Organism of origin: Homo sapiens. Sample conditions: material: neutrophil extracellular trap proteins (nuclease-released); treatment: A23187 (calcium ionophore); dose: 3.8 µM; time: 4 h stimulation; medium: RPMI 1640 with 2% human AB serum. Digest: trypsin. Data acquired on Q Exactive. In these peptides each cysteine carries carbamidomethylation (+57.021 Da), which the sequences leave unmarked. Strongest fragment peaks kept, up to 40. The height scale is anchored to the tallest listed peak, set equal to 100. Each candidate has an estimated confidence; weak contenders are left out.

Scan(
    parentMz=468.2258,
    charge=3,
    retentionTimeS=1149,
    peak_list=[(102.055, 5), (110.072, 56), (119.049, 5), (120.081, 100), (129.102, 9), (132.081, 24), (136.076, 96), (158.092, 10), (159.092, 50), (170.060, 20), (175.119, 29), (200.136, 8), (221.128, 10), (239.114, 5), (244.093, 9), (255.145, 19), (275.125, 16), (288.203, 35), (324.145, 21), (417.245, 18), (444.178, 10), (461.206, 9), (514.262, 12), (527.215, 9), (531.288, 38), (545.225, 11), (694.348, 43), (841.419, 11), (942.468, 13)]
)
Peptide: WHHTFYNELR
Confidence: 99%
Molecular formula: C66H87N19O16
Backbone bonds with an ion: 8 of 9
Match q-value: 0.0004
Cleavage: one end was not made by the enzyme
Order not fixed by the main ion series: W1-H2
Peak identities: 120.081 [imm. F], 136.076 [imm. Y], 110.072 [imm. H], 159.092 [imm. W], 694.348 [y5], 531.288 [y4], 288.203 [y2], 175.119 [y1], 324.145 [b2], 417.245 [y3], 275.125 [int. HH], 942.468 [y7], 514.262 [y4-NH3], 841.419 [y6], 158.092 [y1-NH3], 461.206 [b3], 244.093 [int. NE], 239.114 [int. HT], 102.055 [imm. E]